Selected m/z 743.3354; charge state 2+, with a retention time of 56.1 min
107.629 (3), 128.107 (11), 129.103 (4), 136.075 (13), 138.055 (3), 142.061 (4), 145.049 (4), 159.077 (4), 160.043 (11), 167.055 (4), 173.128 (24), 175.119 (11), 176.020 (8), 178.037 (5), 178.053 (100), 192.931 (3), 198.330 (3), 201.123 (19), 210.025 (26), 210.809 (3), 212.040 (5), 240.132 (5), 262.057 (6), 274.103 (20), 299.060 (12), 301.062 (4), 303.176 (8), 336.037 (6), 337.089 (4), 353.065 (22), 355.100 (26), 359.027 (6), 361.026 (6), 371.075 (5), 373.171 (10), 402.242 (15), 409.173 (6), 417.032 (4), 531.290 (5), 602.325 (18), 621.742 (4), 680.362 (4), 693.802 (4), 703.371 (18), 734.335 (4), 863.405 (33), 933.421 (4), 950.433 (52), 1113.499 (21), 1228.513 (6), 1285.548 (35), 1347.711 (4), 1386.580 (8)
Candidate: VTGDYSC[Carbamidomethyl]TAEVQR, 99%
Modifications: carbamidomethylation on C7 | Elemental formula: C60H96N18O24S | Calculated mass: 1484.6566 Da | Mass error: -0.2 ppm | Explained intensity: 52% | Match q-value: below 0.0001 | Source protein: Probable pectin methylesterase CGR2 (CGR2, Q9M2Y6) | Location: 66-78 | Organism: Arabidopsis thaliana | Observed mass: 1484.656 Da | Order not shown by the fragments: none
Fragment matches:
136.075 Y immonium
159.077 int TG
173.128 a2
175.119 y1
201.123 b2
240.132 b3-H2O
274.103 int TGD
303.176 y2
373.171 b4
402.242 y3
531.290 y4
602.325 y5
693.802 y12++
703.371 y6
734.335 prec-H2O++
863.405 y7
933.421 y8-NH3
950.433 y8
1113.499 y9
1228.513 y10
1285.548 y11
1386.580 y12

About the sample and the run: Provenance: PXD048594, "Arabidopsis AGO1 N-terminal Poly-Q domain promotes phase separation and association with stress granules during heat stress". Biological source: Arabidopsis thaliana. Proteins were subjected to digestion with trypsin. Tandem mass spectra were obtained on Q Exactive Plus.